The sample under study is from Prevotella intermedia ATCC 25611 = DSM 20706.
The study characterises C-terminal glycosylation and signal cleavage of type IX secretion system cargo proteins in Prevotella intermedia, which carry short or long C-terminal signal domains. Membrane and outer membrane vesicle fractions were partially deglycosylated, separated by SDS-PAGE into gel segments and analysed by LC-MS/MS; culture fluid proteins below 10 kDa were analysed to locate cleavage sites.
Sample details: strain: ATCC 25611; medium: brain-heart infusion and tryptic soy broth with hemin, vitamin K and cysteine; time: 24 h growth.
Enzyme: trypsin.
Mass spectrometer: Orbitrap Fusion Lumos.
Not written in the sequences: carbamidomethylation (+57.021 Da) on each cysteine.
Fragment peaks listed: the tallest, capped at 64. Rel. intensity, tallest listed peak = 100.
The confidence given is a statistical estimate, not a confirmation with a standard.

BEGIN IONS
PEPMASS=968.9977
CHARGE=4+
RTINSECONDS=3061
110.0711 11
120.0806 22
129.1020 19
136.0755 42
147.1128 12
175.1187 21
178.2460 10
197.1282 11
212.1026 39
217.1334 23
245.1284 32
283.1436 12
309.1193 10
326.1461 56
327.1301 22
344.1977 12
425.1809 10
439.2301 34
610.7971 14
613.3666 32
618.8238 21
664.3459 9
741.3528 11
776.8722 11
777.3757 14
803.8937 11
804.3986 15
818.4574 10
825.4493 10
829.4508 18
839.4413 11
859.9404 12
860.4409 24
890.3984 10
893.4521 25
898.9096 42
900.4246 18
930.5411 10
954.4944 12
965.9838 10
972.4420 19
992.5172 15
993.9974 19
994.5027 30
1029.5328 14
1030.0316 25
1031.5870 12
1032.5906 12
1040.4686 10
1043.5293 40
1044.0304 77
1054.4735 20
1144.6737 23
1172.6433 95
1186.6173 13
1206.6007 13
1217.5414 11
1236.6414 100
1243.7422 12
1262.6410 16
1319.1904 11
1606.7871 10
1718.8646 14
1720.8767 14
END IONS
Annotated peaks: 175.1187 -> y1; 664.3459 -> y6; 893.4521 -> y8; 992.5172 -> y9; 1236.6414 -> y11; 618.8238 -> y11^2; 1029.5328 -> y19^2; 425.1809 -> b3; 900.4246 -> b8; 1718.8646 -> b16; 859.9404 -> b16^2; 993.9974 -> b19^2; 1043.5293 -> b20^2; 804.3986 -> b23^3; 1262.6410 -> b24^2; 1319.1904 -> b25^2; 829.4508 -> y8-64; 1172.6433 -> y11-64; 283.1436 -> a2; 326.1461 -> internal PNN; 344.1977 -> internal PFV; 439.2301 -> internal PNNL; 110.0711 -> H immonium; 120.0806 -> F immonium; 136.0755 -> Y immonium; 994.5027 -> b19^2 iso1; 1030.0316 -> y19^2 iso1; 1044.0304 -> b20^2 iso1
First choice: YFNPIGAHPTAHIGELPNGVPNNLIPFVTQTAM[Oxidation]GIR
Conf.: fairly confident
Molecular formula: C176H270N48O49S | Precursor mass error: -5.5 ppm | Bond coverage: 13 of 35 | Source protein: UDP-glucose 4-epimerase (galE, A0A2D3LLG2) | Organism: Prevotella intermedia | Measured neutral mass: 3871.962 Da
Apparently also in the isolation window: RTEIIPDEHEFNAEDFYPNDPVVITISHLGYIK, charge 4, m/z 968.73; its peaks: 147.1128 -> y1; 613.3666 -> b5; 825.4493 -> b7; 930.5411 -> y8; 954.4944 -> b8; 1031.5870 -> y9; 1144.6737 -> y10; 1243.7422 -> y11